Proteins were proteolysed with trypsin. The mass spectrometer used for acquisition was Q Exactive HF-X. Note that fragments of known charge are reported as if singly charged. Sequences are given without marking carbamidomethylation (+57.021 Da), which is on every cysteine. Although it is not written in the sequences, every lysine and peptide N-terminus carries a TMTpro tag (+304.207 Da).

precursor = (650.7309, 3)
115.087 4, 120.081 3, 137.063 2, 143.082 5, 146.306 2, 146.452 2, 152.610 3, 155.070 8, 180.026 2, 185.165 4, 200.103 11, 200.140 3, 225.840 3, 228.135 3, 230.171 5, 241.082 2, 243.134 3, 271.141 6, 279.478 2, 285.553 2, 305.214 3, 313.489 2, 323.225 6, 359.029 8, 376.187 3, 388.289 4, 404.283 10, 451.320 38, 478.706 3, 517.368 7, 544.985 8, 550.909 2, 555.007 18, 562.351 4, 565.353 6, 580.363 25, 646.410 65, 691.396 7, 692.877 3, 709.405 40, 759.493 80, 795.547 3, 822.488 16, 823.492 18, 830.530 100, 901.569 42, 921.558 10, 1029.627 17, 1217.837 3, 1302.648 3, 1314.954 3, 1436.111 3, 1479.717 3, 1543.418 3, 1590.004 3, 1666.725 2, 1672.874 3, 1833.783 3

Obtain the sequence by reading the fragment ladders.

The precursor at m/z 650.7309, charge 3+, has a neutral mass of 1949.171 Da.

The y-ion series, read from the C-terminus, with a start of 19.018 (water plus a proton):
y1 451.320: +432.302 = K(+304.21)
y2 580.363: +129.043 = E
y3 709.405: +129.042 = E
y4 822.488: +113.083 = L/I
y5 921.558: +99.070 = V
The gap from the last y ion to the whole peptide (MH+) is 1028.62, which corresponds to a gap, left open

b ladder, starting at 1.007 for a proton, read from the N-terminus:
b1 404.283: +403.276 = V with the terminal +304.21
b2 517.368: +113.085 = L/I
b3 646.410: +129.042 = E
b4 759.493: +113.083 = L/I
b5 830.530: +71.037 = A
b6 901.569: +71.039 = A
b7 1029.627: +128.058 = Q

The peptide in the match is VLELAAQVLEEK, at 1949.169 Da by calculation. The mass differences alone cannot distinguish L from I.

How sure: 99%
Peak labels: internal-AA-CO 115.087, internal-AA 143.082, internal-AQ 200.103, internal-QV-CO 200.140, internal-QV 228.135, internal-LE 243.134, internal-AAQ 271.141, whole tag 305.214, b1 404.283, y1 451.320, b2 517.368, y2-H2O 562.351, y2 580.363, b3 646.410, y3-H2O 691.396, y3 709.405, b4 759.493, y4 822.488, b5 830.530, b6 901.569, y5 921.558, b7 1029.627